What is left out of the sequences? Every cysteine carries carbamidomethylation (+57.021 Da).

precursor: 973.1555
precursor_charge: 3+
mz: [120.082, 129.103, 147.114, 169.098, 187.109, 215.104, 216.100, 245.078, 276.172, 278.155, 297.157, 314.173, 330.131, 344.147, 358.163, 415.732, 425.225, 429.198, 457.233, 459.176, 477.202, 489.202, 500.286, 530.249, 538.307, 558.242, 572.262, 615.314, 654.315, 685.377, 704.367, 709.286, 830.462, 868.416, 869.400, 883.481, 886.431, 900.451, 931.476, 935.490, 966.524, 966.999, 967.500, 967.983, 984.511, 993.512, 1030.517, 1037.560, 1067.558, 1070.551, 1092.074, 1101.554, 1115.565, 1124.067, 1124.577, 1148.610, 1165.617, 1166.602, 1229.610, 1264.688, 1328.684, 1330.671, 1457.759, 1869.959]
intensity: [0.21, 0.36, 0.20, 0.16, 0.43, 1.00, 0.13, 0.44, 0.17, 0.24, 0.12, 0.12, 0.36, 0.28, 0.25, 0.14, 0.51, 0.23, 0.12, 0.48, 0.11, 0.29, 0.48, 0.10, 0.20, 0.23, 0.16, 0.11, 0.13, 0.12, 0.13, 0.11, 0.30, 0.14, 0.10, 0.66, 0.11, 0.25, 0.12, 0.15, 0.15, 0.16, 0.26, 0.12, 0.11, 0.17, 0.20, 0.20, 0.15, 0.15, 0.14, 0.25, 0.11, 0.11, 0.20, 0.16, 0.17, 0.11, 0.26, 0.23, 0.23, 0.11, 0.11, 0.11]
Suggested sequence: VDVDELNTVAEEFKVQAM[Oxidation]PTFIFMK
ID confidence: secure
PTMs: oxidation on M18
Molecular formula: C132H205N29O41S2
Theoretical neutral mass: 2916.4289 Da
Precursor mass error: +5.4 ppm
Bond coverage: 18 of 24
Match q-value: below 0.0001
Protein: Thioredoxin H3 (TRX3, Q42403)
Organism: Arabidopsis thaliana
Order taken from the database: V1-D2, N7-T8, E11-K14, P19-T20
Peak labels:
m/z 120.082: immonium F
m/z 129.103: y1-18
m/z 147.114: y1
m/z 187.109: a2
m/z 215.104: b2
m/z 216.100: int NT
m/z 245.078: int DE
m/z 276.172: int FK
m/z 278.155: y2
m/z 314.173: b3
m/z 330.131: int DVD
m/z 344.147: int VDE
m/z 358.163: int DEL
m/z 425.225: y3
m/z 429.198: b4
m/z 457.233: int VDEL
m/z 459.176: int DVDE
m/z 477.202: int AEEF
m/z 530.249: a5
m/z 538.307: y4
m/z 558.242: b5
m/z 615.314: y10^2+
m/z 685.377: y5
m/z 868.416: b8-18
m/z 869.400: b8-17
m/z 883.481: y7
m/z 886.431: b8
m/z 900.451: b16-17^2+
m/z 931.476: y15^2+
m/z 966.524: y8-64
m/z 966.999: y16^2+
m/z 967.500: y16^2+ isotope
m/z 1030.517: y8
m/z 1037.560: y9-64
m/z 1092.074: y19-64^2+
m/z 1101.554: y9
m/z 1115.565: y19-17^2+
m/z 1124.067: y19^2+
m/z 1124.577: y19^2+ isotope
m/z 1165.617: y10-64
m/z 1229.610: y10
m/z 1264.688: y11-64
m/z 1328.684: y11
m/z 1869.959: b17-18

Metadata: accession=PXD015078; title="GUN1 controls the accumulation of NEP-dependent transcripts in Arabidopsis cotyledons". Taxonomy: Arabidopsis thaliana. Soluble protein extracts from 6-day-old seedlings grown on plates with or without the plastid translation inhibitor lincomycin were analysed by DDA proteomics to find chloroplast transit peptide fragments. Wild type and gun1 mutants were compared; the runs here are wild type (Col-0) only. Digestion: trypsin. The spectra were recorded on Q Exactive.